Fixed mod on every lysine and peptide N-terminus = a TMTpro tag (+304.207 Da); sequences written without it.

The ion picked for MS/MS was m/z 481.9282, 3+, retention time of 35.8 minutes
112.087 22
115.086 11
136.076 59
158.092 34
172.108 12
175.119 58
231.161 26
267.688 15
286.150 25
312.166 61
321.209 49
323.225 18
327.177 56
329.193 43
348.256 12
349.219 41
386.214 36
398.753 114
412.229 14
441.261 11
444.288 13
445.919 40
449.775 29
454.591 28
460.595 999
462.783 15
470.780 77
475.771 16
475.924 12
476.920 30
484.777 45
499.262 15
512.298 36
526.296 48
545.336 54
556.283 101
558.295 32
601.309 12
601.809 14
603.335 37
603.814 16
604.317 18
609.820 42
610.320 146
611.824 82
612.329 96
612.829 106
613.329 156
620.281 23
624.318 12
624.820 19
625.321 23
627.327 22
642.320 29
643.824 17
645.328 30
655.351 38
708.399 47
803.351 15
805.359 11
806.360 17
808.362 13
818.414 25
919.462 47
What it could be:
1) RTYVGSM[+15.9949]PGR, secure
Molecular formula: C55[13C]7H103N17[15N]2O18S
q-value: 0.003
Observed mass: 1442.763 Da
Residues whose order the peaks leave open: T2-V4, P8-G9
Identified fragments: 112.09 [imm R-NH3]; 136.08 [imm Y]; 158.09 [y(1)-NH3]; 175.12 [y(1)]; 231.16 [b(1)++]; 312.17 [y(3)-NH3]; 329.19 [y(3)]; 412.23 [y(4)-CH4SO]; 441.26 [b(5)++]; 460.60 [precursor-CH4SO+++]; 475.77 [b(6)-H2O++]; 475.92 [precursor-H2O+++]; 484.78 [b(6)++]; 499.26 [y(5)-CH4SO]; 545.34 [b(2)-NH3]; 556.28 [y(6)-CH4SO]; 558.30 [b(7)++]; 620.28 [y(6)]; 655.35 [y(7)-CH4SO]; 708.40 [b(3)-NH3]; 818.41 [y(8)-CH4SO]; 919.46 [y(9)-CH4SO]

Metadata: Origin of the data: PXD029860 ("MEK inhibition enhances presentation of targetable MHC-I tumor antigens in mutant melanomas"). Sample species: Homo sapiens. The study asks how MEK inhibition changes the repertoire of MHC-I-presented peptides in NRAS or BRAF mutant melanoma cell lines. Quantitative immunopeptidomics, with ubiquitination and protein expression profiling, compared MEK inhibitor-treated cells with controls to find upregulated tumor antigens that can then be targeted with pMHC-specific T cell engagers and antibody drug conjugates. Conditions of this sample: strain: SK-MEL-5; material: melanoma cells. Protease for the digest: trypsin. Tandem mass spectra were obtained on Orbitrap Exploris 480 by means of HCD fragmentation.